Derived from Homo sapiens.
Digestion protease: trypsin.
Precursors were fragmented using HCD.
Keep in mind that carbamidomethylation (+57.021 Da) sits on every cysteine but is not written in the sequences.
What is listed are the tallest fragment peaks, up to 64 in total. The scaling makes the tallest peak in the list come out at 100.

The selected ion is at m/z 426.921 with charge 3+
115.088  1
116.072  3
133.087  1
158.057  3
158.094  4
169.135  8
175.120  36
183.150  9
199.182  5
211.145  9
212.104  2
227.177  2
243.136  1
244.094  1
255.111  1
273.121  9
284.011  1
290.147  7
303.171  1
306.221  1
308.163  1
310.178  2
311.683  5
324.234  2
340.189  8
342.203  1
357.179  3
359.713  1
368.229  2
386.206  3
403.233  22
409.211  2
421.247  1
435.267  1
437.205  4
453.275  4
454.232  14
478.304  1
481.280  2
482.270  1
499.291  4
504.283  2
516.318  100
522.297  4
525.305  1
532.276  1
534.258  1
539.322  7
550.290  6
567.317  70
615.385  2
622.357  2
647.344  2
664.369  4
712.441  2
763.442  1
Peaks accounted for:
* 516.318 = y4
* 567.317 = b5
* 175.120 = y1
* 403.233 = y3
* 454.232 = int PLEN
* 211.145 = b2
* 183.150 = a2
* 273.121 = y2-NH3
* 340.189 = int PLE
* 539.322 = a5
* 290.147 = y2
* 550.290 = b5-NH3
* 199.182 = int LL-CO
* 499.291 = y4-NH3
* 664.369 = b6
* 453.275 = b4
* 158.094 = y1-NH3
* 357.179 = int LEN
* 386.206 = y3-NH3
* 647.344 = b6-NH3
* 324.234 = b3
* 615.385 = y5
* 712.441 = y6
* 227.177 = int LL
* 212.104 = int NP
* 763.442 = b7
* 244.094 = int EN
* 435.267 = b4-H2O
* 306.221 = b3-H2O
* 342.203 = int LLD
* 243.136 = int LE
* 421.247 = parent-NH3 3+
Potential peptides:
  LPLENPVLLDR, probability 99%
Modifications: none
Elemental formula: C58H99N15O17
Cleavages seen: 9 of 10
Protein: C-C motif chemokine 23 (CCL23, P55773)
Species: Homo sapiens
Stretches of unproven order: L1-P2